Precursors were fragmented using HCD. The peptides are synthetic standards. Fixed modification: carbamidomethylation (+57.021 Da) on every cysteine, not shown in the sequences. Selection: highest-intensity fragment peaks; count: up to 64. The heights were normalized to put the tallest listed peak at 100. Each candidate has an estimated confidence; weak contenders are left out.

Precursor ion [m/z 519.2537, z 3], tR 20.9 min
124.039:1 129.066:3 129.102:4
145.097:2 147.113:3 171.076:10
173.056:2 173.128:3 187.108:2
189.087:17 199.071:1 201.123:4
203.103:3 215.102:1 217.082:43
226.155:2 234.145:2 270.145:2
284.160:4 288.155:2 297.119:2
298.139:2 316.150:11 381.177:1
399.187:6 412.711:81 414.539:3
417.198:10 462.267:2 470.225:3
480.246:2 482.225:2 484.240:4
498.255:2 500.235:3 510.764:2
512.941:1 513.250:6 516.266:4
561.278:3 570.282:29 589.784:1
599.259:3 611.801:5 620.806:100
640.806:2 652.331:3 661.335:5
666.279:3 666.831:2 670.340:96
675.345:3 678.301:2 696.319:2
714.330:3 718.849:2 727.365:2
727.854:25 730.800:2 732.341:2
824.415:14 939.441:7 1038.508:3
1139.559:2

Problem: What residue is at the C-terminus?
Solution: Lysine, written K.

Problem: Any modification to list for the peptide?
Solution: The answer is no.

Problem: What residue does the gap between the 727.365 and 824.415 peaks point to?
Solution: Taking the difference yields 97.050, in agreement with proline (P), residue mass 97.053.

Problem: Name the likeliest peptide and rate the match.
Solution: TDVTTVDPKDSYSK, probability 0.99

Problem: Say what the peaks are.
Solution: y1 147.113; y2 234.145; y4 484.240; y6 727.365; y7 824.415; y7++ 412.711; y8 939.441; y8++ 470.225; y9 1038.508; y10 1139.559; y10++ 570.282; y11++ 620.806; y12++ 670.340; y13++ 727.854; b2 217.082; b3 316.150; b4 417.198; b7 732.341; y1-H2O 129.102; y10-H2O++ 561.278; y11-H2O++ 611.801; y12-H2O++ 661.335; y13-H2O++ 718.849; b2-H2O 199.071; b3-H2O 298.139; b4-H2O 399.187; b5-H2O 500.235; b7-H2O 714.330; b13-H2O++ 696.319; a2 189.087; a3 288.155; precursor-H2O+++ 513.250; int. VT-CO 173.128; int. DV-CO 187.108; int. VT 201.123; int. TT 203.103; int. DV 215.102; int. PK 226.155

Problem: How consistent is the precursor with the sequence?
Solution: The computed m/z is 519.2544; the error is therefore -1.3 ppm.

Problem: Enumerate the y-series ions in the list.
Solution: y1, y2, y4, y6, y7, y8, y9, y10, y11, y12 and y13.